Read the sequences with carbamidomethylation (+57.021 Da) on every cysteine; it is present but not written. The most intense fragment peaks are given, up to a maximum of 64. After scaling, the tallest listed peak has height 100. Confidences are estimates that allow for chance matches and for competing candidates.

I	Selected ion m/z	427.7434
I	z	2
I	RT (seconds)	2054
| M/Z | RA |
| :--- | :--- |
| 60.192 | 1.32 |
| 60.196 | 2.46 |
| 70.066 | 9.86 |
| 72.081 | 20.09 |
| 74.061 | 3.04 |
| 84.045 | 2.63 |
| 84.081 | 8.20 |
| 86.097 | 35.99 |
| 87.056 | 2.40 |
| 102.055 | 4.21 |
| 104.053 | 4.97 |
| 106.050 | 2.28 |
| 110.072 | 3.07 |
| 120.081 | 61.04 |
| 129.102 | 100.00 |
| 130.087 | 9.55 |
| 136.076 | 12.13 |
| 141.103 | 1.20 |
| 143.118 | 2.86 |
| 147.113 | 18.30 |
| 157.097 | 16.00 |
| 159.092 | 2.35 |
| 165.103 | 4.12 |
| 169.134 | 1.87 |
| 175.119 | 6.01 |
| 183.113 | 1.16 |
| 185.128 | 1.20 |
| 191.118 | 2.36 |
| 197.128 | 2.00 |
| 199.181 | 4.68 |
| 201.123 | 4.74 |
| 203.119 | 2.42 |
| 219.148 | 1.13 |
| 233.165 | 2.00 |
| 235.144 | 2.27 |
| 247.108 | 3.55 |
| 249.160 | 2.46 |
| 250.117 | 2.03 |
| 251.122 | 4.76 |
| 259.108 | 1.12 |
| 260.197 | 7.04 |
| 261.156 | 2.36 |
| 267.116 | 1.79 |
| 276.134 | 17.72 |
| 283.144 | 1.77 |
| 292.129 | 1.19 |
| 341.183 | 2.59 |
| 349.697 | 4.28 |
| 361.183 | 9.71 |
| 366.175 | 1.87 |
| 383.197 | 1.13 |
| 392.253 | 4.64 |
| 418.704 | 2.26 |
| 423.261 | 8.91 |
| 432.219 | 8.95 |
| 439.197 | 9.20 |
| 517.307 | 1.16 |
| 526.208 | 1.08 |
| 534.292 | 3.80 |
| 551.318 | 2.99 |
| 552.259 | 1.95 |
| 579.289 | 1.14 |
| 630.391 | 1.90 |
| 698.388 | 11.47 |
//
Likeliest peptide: GVFQYIK
Assignment confidence: very strong, 98%
Elemental formula: C42H63N9O10
Cleavages seen: 5 of 6
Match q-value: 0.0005
From protein: Lipase domain-containing protein (PSYICH_LOCUS15414, A0A9P0GN48)
Location: 294-300
Protein's organism: Psylliodes chrysocephalus
Stretches of unproven order: G1-V2
Ions assigned: 72.081 is imm. V; 84.045 is imm. Q-17; 84.081 is imm. K-17; 86.097 is imm. L/I; 120.081 is imm. F; 129.102 is a2; 130.087 is y1-17; 136.076 is imm. Y; 147.113 is y1; 157.097 is b2; 260.197 is y2; 276.134 is int(FQ); 292.129 is int(QY); 341.183 is y5-17^2+; 349.697 is y5^2+; 423.261 is y3; 432.219 is b4; 439.197 is int(FQY); 534.292 is y4-17; 551.318 is y4; 698.388 is y5

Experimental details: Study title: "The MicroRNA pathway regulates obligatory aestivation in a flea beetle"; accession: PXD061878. Organism(s): Psylliodes chrysocephalus. Recorded for this sample: material: whole body, adult females (pool of 4). Protease for the digest: trypsin. Measured on Q Exactive (HCD).